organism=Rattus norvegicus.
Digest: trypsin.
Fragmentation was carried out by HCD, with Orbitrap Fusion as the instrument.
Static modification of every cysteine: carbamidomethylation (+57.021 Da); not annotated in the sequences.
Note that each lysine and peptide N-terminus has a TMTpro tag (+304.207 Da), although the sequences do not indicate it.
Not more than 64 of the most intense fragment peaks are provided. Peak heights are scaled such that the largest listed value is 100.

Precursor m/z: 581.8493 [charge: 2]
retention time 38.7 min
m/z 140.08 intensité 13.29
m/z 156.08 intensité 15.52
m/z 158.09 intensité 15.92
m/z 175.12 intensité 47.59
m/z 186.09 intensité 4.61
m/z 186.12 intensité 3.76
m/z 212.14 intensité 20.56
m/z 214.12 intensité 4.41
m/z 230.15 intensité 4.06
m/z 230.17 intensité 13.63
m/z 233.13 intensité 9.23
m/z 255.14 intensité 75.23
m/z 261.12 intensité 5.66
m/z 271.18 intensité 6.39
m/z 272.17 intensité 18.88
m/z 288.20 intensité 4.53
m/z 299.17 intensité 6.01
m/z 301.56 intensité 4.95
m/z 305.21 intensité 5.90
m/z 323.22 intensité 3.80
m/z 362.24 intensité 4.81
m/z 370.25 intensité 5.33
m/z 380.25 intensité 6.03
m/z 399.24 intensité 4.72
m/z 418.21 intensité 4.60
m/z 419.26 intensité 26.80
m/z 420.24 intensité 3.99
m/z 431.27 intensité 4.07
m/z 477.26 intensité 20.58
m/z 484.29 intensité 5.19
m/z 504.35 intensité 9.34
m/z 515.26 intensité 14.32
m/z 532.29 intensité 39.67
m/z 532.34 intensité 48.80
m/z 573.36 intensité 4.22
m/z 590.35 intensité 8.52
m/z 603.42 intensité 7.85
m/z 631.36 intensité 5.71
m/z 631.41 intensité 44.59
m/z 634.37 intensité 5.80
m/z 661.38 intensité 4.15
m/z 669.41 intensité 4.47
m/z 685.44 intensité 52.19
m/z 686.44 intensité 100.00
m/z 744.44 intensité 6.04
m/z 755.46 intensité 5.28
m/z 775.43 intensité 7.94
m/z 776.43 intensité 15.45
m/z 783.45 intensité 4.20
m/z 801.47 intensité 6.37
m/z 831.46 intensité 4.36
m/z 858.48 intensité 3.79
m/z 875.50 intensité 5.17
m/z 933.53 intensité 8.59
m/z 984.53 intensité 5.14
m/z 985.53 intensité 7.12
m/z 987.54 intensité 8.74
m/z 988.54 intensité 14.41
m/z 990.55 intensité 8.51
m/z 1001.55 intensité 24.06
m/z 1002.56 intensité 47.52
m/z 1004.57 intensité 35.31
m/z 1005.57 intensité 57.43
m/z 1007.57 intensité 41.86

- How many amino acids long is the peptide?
  Length: 7 residues.

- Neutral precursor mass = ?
  Take the m/z, subtract 1.00728, multiply what remains by 2, and you get 1161.684 Da.

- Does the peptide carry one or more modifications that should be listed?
  Yes, namely oxidation on M4.

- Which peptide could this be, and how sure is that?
    NLVM[+15.9949]PLR: 85%
  NLVPM[+15.9949]LR: 10%
The order of two neighbouring residues is in doubt.

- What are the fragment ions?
  m/z 158.09: y(1)-NH3
m/z 175.12: y(1)
m/z 271.18: y(2)-NH3
m/z 288.20: y(2)
m/z 305.21: whole tag
m/z 419.26: b(1)
m/z 504.35: a(2)
m/z 515.26: y(4)-NH3
m/z 532.29: y(4)
m/z 532.34: b(2)
m/z 603.42: a(3)
m/z 631.36: y(5)
m/z 631.41: b(3)
m/z 744.44: y(6)
m/z 875.50: b(5)

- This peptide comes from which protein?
  Calcium-activated potassium channel subunit alpha-1 (Kcnma1, Q62976), residues 806 to 812.

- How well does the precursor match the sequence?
  Calculated m/z 581.8505 implies an error of -2.1 ppm.

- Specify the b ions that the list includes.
  b1, b2, b3 and b5.

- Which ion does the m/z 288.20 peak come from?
  Identity of m/z 288.20: y(2) - the last 2 residues (LR), charge 1+.